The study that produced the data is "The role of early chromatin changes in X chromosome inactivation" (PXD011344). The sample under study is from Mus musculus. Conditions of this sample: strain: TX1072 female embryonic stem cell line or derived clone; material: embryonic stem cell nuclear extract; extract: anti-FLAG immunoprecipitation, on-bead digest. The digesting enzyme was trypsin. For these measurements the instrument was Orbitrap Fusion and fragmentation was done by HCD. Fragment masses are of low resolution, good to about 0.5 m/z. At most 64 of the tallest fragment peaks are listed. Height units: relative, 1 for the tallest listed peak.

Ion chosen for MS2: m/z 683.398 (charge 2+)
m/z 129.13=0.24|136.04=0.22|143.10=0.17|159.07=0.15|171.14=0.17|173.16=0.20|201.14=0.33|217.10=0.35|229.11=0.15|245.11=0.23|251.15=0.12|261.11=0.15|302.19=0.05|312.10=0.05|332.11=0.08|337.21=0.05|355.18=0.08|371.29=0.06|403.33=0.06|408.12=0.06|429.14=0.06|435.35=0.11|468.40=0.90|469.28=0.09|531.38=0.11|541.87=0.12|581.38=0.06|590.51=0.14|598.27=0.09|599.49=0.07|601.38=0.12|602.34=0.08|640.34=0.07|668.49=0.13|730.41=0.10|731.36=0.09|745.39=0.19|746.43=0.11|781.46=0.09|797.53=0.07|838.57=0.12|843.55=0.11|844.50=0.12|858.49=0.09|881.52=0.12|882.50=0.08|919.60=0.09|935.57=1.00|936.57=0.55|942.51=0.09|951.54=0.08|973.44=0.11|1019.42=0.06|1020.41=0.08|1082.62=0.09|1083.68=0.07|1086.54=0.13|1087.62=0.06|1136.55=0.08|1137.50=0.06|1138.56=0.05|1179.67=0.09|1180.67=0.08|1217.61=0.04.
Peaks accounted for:
371.29 → y3 +VPR
468.40 → y4 +P
581.38 → y5 +I
668.49 → y6 +S
781.46 → y7 +L
838.57 → y8 +G
935.57 → y9 +P
1082.62 → y10 +F
541.87 → y10++
1179.67 → y11 +P
590.51 → y11++
159.07 → a2
403.33 → a4
469.28 → y4 M+1
936.57 → y9 M+1
1083.68 → y10 M+1
1180.67 → y11 M+1
Proposed sequence: VSPFPGLSIPVPR (confidence 99%)
Modifications: none
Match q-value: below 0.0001
Protein: Chromodomain helicase DNA binding protein 8 (Chd8, F7AL76)
Protein positions: 181-193
Observed mass: 1364.781 Da
Residues the ladder does not order: V1-S2, V11-R13